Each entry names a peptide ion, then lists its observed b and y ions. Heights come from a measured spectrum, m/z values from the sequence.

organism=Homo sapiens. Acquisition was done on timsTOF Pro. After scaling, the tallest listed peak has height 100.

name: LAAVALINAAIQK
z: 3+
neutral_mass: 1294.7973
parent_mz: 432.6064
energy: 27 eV
peak_mz: [256.166, 275.171, 355.234, 426.271, 459.293, 530.330, 539.355, 644.373, 757.457]
i: [47, 66, 46, 80, 35, 48, 20, 100, 24]
ion: ["b3", "y2", "b4", "b5", "y4", "y5", "b6", "y6", "y7"]

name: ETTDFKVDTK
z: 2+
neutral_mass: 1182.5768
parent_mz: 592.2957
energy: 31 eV
peak_mz: [248.160, 363.187, 447.172, 462.256, 722.336, 737.419, 821.404, 852.446, 936.431, 953.494, 1054.542]
i: [37, 58, 100, 48, 37, 28, 35, 42, 69, 27, 45]
ion: ["y2", "y3", "b4", "y4", "b6", "y6", "b7", "y7", "b8", "y8", "y9"]

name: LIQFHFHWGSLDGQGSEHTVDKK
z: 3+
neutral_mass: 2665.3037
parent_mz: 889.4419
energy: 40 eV
peak_mz: [275.208, 355.234, 489.303, 502.302, 564.786, 590.351, 639.361, 727.410, 741.370, 750.868, 779.379, 786.430, 833.910, 856.452, 862.421, 872.418, 923.489, 940.948, 943.484, 970.458, 1000.506, 1014.482, 1083.012, 1089.511, 1139.045, 1156.546, 1185.586, 1196.559, 1220.575, 1300.613, 1500.729, 1557.750]
i: [54, 32, 53, 27, 45, 63, 41, 39, 35, 100, 51, 22, 48, 51, 46, 50, 6, 48, 35, 60, 33, 45, 45, 31, 30, 39, 47, 45, 38, 30, 22, 16]
ion: ["y2", "b3", "y4", "b4", "y10^2+", "y5", "b5", "y6", "b12^2+", "y14^2+", "y15^2+", "b6", "b14^2+", "y7", "b15^2+", "y16^2+", "b7", "y17^2+", "y8", "b17^2+", "y9", "y18^2+", "y19^2+", "b19^2+", "b20^2+", "y20^2+", "y11", "b21^2+", "y21^2+", "y12", "y14", "y15"]

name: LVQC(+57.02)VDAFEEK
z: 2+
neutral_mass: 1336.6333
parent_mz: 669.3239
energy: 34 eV
peak_mz: [405.198, 552.266, 623.304, 738.330, 837.399, 997.430, 1125.488, 1224.557]
i: [89, 98, 74, 95, 100, 62, 49, 74]
ion: ["y3", "y4", "y5", "y6", "y7", "y8", "y9", "y10"]

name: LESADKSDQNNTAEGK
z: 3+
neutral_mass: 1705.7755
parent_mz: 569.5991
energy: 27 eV
peak_mz: [243.134, 516.230, 596.284, 689.316, 732.832, 797.353, 861.406, 976.433]
i: [7, 82, 69, 100, 86, 65, 41, 89]
ion: ["b2", "b5", "y11^2+", "y13^2+", "y14^2+", "y15^2+", "y8", "y9"]

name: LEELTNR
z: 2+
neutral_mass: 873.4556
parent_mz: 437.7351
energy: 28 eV
peak_mz: [243.134, 289.162, 372.177, 390.210, 503.294, 632.336, 761.379]
i: [60, 32, 50, 49, 46, 93, 100]
ion: ["b2", "y2", "b3", "y3", "y4", "y5", "y6"]

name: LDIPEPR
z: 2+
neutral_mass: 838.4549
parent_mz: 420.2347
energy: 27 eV
peak_mz: [229.118, 272.172, 498.267, 611.351, 726.378]
i: [83, 65, 58, 100, 67]
ion: ["b2", "y2", "y4", "y5", "y6"]